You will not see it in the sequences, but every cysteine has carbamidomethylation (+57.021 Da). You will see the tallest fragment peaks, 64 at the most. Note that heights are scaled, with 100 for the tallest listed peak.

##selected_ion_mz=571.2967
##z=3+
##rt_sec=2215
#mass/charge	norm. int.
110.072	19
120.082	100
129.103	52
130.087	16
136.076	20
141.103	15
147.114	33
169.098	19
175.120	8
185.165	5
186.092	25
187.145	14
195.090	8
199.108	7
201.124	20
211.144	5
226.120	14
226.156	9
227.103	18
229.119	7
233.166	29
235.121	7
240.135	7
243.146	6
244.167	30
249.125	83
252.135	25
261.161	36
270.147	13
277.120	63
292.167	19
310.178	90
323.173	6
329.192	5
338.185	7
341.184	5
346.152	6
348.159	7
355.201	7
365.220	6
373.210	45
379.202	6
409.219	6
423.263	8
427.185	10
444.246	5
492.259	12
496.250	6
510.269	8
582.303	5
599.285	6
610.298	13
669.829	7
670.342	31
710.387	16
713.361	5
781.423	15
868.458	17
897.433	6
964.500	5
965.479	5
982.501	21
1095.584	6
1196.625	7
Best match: FEAPATINSASLHPEK (secure, 99%)
Mods: none
Chemical formula: C76H118N20O25
Calculated monoisotopic mass: 1710.8577 Da
Precursor error: +6.2 ppm
Explained intensity: 63%
Backbone bonds with an ion: 11 of 15
Organism: Homo sapiens
Order not shown by the fragments: F1-E2, P4-A5, S11-L12, P14-E15
Peak identities: 110.072 is immonium H, 120.082 is immonium F, 129.103 is y1-H2O, 130.087 is y1-NH3, 141.103 is int AP-CO, 147.114 is y1, 169.098 is int AP, 199.108 is int PE-CO, 201.124 is int SL, 227.103 is int PE, 235.121 is int HP, 240.135 is int APA, 249.125 is a2, 252.135 is int PAT-H2O, 270.147 is int PAT, 277.120 is b2, 338.185 is int SLH, 341.184 is int APAT, 348.159 is b3, 355.201 is y3-H2O, 373.210 is y3, 409.219 is int ASLH, 492.259 is y4-H2O, 510.269 is y4, 599.285 is b6-H2O, 670.342 is b13++, 710.387 is y6, 781.423 is y7, 868.458 is y8, 965.479 is y9-NH3, 982.501 is y9, 1095.584 is y10, 1196.625 is y11

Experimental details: In terms of species, the sample is from Homo sapiens. Ion dissociation was performed by HCD.